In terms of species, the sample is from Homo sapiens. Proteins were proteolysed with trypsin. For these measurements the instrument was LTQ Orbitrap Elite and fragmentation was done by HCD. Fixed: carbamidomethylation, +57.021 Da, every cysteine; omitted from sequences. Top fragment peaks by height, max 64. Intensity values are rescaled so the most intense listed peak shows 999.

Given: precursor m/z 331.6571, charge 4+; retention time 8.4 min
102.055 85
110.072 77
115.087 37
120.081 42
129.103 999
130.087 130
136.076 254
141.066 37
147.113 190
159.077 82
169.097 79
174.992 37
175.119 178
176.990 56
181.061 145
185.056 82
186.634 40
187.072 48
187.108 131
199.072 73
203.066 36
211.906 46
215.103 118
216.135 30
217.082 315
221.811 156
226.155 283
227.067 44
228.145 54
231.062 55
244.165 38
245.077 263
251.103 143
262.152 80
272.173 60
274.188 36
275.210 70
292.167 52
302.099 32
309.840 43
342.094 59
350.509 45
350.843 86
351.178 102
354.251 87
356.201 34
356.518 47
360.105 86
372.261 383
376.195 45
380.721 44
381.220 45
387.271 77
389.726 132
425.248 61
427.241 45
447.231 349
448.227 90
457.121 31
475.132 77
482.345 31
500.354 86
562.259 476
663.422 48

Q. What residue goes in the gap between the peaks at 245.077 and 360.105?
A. Gap 115.028: aspartate (D), residue mass 115.027.

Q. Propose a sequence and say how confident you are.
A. DEDDADYKPKK
Est. probability: 99%

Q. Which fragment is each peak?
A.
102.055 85 immonium E
110.072 77 unknown
115.087 37 unknown
120.081 42 unknown
129.103 999 y1-H2O
130.087 130 y1-NH3
136.076 254 immonium Y
141.066 37 unknown
147.113 190 y1
159.077 82 unknown
169.097 79 unknown
174.992 37 unknown
175.119 178 unknown
176.990 56 unknown
181.061 145 unknown
185.056 82 unknown
186.634 40 y3²⁺
187.072 48 unknown
187.108 131 unknown
199.072 73 unknown
203.066 36 unknown
211.906 46 unknown
215.103 118 unknown
216.135 30 unknown
217.082 315 a2
221.811 156 y5³⁺
226.155 283 unknown
227.067 44 b2-H2O
228.145 54 unknown
231.062 55 unknown
244.165 38 unknown
245.077 263 b2
251.103 143 unknown
262.152 80 unknown
272.173 60 unknown
274.188 36 unknown
275.210 70 y2
292.167 52 unknown
302.099 32 internal-DDA
309.840 43 unknown
342.094 59 b3-H2O
350.509 45 unknown
350.843 86 unknown
351.178 102 unknown
354.251 87 y3-H2O
356.201 34 unknown
356.518 47 unknown
360.105 86 b3
372.261 383 y3
376.195 45 unknown
380.721 44 y6-H2O²⁺
381.220 45 unknown
387.271 77 unknown
389.726 132 y6²⁺
425.248 61 y7²⁺
427.241 45 unknown
447.231 349 unknown
448.227 90 unknown
457.121 31 b4-H2O
475.132 77 b4
482.345 31 y4-H2O
500.354 86 y4
562.259 476 unknown
663.422 48 y5

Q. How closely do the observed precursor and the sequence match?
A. Using the theoretical m/z of 331.6570, one obtains an error of +0.2 ppm.

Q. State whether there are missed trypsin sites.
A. 1 in total, after K10.

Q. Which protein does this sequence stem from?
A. DNA topoisomerase 1 (TOP1, P11387), residues 141 to 151.

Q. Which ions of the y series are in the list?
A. y1, y2, y3, y4, y5, y6 and y7.